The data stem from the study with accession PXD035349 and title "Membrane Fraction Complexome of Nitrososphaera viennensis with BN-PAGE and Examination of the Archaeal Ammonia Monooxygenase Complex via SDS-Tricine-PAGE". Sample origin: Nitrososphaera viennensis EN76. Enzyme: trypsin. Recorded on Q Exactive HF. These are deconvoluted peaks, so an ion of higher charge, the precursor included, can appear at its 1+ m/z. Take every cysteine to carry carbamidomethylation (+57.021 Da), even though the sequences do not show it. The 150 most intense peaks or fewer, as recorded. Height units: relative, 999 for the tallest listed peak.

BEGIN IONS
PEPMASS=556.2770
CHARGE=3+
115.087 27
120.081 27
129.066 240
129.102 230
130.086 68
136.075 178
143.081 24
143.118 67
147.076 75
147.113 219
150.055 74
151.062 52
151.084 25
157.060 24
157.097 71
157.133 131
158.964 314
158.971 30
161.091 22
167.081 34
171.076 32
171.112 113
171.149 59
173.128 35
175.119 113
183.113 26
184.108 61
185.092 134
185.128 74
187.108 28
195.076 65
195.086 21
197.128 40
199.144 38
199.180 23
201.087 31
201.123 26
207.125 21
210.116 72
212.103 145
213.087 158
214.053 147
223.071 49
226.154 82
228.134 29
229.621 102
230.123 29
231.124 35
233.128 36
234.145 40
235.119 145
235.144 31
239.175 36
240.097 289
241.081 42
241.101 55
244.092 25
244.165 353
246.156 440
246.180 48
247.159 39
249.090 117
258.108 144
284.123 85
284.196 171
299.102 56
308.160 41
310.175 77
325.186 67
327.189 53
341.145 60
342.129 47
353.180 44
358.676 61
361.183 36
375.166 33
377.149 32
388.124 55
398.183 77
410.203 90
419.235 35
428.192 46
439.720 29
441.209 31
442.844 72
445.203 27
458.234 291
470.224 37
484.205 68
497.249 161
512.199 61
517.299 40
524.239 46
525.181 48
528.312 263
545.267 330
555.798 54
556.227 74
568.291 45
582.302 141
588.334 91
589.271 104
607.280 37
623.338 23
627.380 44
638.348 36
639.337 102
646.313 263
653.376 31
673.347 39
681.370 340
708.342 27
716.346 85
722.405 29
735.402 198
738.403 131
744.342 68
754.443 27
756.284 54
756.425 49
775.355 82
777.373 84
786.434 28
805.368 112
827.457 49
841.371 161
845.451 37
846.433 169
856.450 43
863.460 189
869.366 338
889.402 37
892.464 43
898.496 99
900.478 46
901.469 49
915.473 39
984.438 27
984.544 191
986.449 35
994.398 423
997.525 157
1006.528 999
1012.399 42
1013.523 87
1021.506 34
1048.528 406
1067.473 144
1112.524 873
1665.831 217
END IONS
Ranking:
  ALPHYVPNETSPDAR (0.99)
Mods: none
Chemical formula: C73H111N21O24
Mass error: -1.1 ppm
Bond coverage: 12 of 14
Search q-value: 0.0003
Protein match: Multifunctional fusion protein (rpoA, A0A060HJ87)
Neutral mass: 1665.809 Da
Residues whose order the peaks leave open: A1-L2, P3-H4
Labelled peaks:
175.119	y1
246.156	y2
361.183	y3
458.234	y4
229.621	y4²⁺
545.267	y5
646.313	y6
775.355	y7
889.402	y8
445.203	y8²⁺
986.449	y9
185.128	b2
419.235	b4
582.302	b5
681.370	b6
892.464	b8
1021.506	b9
441.209	y4-NH3
157.133	a2
653.376	a6
136.075	Y immonium
230.123	y4²⁺ M+1
247.159	y2 M+1